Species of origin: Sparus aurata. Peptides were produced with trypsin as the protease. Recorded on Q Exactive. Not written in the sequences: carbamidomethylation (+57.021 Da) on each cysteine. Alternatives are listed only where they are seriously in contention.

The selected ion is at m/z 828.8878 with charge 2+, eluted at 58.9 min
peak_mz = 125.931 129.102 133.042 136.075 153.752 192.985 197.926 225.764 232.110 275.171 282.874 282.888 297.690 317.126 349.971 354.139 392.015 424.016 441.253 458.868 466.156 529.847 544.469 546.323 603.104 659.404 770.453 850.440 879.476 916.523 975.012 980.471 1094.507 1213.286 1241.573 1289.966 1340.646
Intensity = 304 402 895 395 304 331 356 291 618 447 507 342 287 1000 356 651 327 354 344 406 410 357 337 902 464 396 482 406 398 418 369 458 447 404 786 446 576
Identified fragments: 317.126 -> b3, 133.042 -> imm C(cam), 1241.573 -> y10, 1340.646 -> y11, 1094.507 -> y9, 850.440 -> y7, 129.102 -> a2, 136.075 -> imm Y
Likeliest peptide: GVCVFDETEYRPGK (very likely, 90%)
Chemical formula: C72H109N19O24S | Share of listed intensity explained: 29% | Cleavages seen: 4 of 13 | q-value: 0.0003 | Species: Sparus aurata | Neutral mass: 1655.761 Da